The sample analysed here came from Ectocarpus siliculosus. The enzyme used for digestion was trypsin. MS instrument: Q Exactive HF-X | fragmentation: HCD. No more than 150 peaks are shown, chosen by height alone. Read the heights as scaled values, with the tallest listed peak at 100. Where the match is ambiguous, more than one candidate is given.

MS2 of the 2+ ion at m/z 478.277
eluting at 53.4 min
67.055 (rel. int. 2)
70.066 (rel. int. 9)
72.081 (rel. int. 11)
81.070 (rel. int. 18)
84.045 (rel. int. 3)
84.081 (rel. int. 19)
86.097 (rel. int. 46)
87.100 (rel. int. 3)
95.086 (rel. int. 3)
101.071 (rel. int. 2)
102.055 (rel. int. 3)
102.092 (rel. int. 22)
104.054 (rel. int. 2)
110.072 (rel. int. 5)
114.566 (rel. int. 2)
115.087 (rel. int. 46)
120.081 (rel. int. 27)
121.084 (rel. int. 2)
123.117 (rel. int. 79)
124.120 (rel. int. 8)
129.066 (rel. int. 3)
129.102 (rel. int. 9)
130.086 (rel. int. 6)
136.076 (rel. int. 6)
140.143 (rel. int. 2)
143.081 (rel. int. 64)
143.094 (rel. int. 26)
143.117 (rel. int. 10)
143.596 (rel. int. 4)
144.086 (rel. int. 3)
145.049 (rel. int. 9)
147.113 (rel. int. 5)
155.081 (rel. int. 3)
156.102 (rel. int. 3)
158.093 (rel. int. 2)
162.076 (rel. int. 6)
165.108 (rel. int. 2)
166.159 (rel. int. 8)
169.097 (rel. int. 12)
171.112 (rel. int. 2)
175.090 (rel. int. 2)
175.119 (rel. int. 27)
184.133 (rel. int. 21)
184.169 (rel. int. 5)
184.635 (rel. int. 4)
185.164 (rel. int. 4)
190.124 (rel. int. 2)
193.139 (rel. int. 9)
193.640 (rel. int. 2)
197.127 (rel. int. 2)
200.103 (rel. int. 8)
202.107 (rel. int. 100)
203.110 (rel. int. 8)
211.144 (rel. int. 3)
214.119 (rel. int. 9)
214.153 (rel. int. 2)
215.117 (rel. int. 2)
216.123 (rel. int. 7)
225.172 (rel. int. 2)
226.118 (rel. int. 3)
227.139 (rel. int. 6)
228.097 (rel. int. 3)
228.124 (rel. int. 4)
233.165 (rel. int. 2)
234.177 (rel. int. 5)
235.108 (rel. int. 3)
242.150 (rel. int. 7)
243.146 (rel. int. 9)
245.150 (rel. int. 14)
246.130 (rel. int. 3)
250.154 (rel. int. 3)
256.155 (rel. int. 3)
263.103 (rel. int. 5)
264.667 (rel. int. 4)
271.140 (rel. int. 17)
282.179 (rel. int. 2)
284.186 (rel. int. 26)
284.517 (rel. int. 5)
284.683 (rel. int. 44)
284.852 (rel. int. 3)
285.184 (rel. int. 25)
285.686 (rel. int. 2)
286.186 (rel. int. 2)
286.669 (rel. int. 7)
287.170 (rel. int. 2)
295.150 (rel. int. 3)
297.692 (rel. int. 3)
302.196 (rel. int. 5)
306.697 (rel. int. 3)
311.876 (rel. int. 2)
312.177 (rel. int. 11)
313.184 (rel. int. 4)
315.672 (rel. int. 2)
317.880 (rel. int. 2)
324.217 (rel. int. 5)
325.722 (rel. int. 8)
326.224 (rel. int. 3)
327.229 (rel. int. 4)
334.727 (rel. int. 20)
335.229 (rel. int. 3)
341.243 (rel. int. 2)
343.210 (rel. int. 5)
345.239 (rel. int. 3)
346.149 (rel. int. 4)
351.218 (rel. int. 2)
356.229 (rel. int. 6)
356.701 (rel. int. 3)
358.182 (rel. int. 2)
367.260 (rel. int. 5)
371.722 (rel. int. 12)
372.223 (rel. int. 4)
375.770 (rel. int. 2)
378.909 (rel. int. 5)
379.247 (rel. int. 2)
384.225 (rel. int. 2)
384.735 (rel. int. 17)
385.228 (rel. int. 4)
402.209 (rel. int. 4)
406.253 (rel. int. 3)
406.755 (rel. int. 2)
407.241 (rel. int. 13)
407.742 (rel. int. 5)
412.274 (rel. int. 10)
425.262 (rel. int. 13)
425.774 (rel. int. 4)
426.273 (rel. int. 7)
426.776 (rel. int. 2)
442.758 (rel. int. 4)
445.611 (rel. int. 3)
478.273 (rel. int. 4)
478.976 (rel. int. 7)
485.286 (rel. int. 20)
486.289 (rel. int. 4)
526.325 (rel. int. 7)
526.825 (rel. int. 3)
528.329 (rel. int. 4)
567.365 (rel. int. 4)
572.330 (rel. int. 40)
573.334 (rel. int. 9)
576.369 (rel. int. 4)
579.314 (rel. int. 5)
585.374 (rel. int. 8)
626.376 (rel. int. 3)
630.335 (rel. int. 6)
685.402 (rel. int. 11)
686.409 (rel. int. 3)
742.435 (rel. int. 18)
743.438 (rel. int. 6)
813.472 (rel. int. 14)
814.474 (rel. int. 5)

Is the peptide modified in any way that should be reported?
No modifications to list.

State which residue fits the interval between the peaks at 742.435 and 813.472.
Difference 71.037, in line with alanine (A) (residue mass 71.037).

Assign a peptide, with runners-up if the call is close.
{"AAAGIFLHR": "confident, 99%"}

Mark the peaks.
y1: 175.119
y2: 312.177
y3: 425.262
y4: 572.330
y4^2: 286.669
y5^2: 343.210
y6: 742.435
y6^2: 371.722
y7: 813.472
y7^2: 407.241
y8^2: 442.758
b2: 143.081
b3: 214.119
b4: 271.140
b5: 384.225
y1-NH3: 158.093
y2-NH3: 295.150
a2: 115.087
a4: 243.146
a5: 356.229
int. AAG: 200.103
int. AGI: 242.150
int. AAGI: 313.184
L/I immonium: 86.097
H immonium: 110.072
F immonium: 120.081
L/I immonium M+1: 87.100
F immonium M+1: 121.084
y4^2 M+1: 287.170
y6^2 M+1: 372.223
y7^2 M+1: 407.742
y4 M+1: 573.334
y6 M+1: 743.438
y7 M+1: 814.474

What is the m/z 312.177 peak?
m/z: 312.177 | Ion: y2 | Description: the last 2 residues (HR), charge 1+

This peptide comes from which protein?
Mannuronan C-5-epimerase 4 (MEP4, D8LC73), residues 719 to 727.

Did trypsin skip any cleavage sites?
The peptide contains none.